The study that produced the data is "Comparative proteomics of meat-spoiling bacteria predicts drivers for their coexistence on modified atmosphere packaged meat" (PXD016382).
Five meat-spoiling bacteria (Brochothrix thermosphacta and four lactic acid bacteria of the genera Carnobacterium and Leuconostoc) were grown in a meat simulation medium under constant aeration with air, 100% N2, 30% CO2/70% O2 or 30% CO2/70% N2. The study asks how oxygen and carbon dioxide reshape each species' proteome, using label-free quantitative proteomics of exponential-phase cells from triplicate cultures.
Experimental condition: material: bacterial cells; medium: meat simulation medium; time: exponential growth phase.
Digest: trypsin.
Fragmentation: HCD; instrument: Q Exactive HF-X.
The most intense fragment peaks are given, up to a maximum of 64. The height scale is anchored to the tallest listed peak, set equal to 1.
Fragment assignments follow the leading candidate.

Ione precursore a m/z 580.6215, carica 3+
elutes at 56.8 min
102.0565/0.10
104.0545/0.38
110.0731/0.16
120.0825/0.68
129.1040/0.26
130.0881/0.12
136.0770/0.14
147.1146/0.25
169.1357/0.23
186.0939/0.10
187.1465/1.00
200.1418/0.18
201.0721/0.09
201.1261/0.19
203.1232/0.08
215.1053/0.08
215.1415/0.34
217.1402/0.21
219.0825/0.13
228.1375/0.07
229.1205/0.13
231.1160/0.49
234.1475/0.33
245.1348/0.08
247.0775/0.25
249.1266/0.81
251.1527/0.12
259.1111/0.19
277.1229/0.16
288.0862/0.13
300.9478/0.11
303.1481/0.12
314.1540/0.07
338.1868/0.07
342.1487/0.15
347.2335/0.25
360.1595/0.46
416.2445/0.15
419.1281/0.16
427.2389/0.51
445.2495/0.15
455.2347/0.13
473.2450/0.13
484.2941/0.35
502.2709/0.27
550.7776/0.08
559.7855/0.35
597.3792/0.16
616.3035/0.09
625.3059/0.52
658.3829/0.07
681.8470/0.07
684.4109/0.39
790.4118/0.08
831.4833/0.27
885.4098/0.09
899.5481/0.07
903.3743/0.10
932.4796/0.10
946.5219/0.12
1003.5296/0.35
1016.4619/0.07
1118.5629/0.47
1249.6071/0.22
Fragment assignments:
* 147.11 = y1 +K
* 234.15 = y2 +S
* 347.23 = y3 +L
* 484.29 = y4 +H
* 597.38 = y5 +L
* 684.41 = y6 +S
* 831.48 = y7 +F
* 416.24 = y7(2+)
* 1003.53 = y9 +GD
* 502.27 = y9(2+)
* 1118.56 = y10 +D
* 559.79 = y10(2+)
* 1249.61 = y11 +M
* 625.31 = y11(2+)
* 681.85 = y12(2+) +I
* 277.12 = b2 +EF
* 129.10 = y1-H2O
* 130.09 = y1-NH3
* 550.78 = y10-H2O(2+)
* 616.30 = y11-H2O(2+)
* 259.11 = b2-H2O
* 360.16 = b3-H2O
* 473.25 = b4-H2O
* 102.06 = a1
* 249.13 = a2
* 187.15 = int(TI-CO)
* 201.13 = int(SL)
* 215.14 = int(TI)
* 217.14 = int(IM-CO)
* 219.08 = int(MD-CO)
* 245.13 = int(IM)
* 247.08 = int(MD)
* 251.15 = int(LH)
* 288.09 = int(DGD)
* 338.19 = int(SLH)
* 419.13 = int(MDGD)
* 104.05 = immonium M
* 110.07 = immonium H
* 120.08 = immonium F
Ranked matches: {"EFTIMDGDFSLHLSK": "almost certain"}
Mods: none
Chemical formula: C78H118N18O25S
Matched intensity: 75%
Cleavages seen: 12 of 14
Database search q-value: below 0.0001
Organism: Leuconostoc gasicomitatum